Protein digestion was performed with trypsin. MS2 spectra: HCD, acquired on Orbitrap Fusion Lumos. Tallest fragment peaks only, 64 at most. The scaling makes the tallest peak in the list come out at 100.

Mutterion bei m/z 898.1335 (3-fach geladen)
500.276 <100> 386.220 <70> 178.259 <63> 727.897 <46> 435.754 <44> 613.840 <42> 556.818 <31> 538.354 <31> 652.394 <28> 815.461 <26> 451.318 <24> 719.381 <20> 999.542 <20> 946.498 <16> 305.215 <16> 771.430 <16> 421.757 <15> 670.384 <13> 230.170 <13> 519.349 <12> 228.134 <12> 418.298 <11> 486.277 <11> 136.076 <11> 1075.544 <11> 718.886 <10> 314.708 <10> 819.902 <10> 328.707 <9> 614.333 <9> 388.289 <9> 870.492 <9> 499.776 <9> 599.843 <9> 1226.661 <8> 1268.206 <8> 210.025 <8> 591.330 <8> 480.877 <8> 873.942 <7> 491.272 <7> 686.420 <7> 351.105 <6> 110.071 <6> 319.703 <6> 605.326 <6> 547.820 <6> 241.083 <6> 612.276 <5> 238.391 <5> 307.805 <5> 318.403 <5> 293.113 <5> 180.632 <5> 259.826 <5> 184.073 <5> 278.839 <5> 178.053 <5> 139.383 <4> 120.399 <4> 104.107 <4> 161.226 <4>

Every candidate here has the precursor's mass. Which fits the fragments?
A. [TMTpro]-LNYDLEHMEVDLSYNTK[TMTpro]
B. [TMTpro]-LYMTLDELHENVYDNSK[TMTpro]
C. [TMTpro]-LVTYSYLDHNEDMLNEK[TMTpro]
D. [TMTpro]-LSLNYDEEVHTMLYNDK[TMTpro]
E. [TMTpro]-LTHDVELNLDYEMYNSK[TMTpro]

Option E. The matched b and y ions number 2 for A, 4 for B, 2 for C, 2 for D and 21 for E.

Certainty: 0.99
Annotated peaks:
451.318  y1
538.354  y2
652.394  y3
815.461  y4
946.498  y5
1075.544  y6
418.298  b1
519.349  b2
328.707  b3 2+
771.430  b4
386.220  b4 2+
870.492  b5
435.754  b5 2+
999.542  b6
500.276  b6 2+
556.818  b7 2+
1226.661  b8
613.840  b8 2+
670.384  b9 2+
727.897  b10 2+
873.942  b12 2+
319.703  b3-H2O 2+
491.272  b6-H2O 2+
547.820  b7-H2O 2+
605.326  b8-NH3 2+
718.886  b10-H2O 2+
719.381  b10-NH3 2+
228.134  internal LN
293.113  internal YE
110.071  imm. H
136.076  imm. Y
305.215  cleaved tag